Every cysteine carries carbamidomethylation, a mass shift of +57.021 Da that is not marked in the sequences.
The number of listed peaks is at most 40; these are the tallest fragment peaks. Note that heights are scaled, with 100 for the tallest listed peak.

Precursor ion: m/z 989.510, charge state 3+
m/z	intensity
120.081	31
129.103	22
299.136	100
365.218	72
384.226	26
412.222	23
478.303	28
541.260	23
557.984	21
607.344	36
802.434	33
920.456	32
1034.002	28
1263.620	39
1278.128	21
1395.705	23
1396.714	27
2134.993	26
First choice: [Acetyl]-AAGGIELFVGGIGPDGHIAFNEPGSSLVSR
Posterior probability: 0.40
Also possible: none in contention
Observed mass: 2965.508 Da
Identified fragments:
- F immonium, 120.081
- b4, 299.136
- b5, 412.222
- b6, 541.260
- y8, 802.434
- y18++, 920.456
- y21++, 1034.002
- y12, 1263.620
- y25++, 1278.128
- b15, 1396.714

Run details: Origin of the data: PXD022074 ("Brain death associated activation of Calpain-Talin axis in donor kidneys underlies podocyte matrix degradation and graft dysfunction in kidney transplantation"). Material from Homo sapiens was analysed. The proteins underwent trypsin digestion. Which instrument? Q Exactive HF.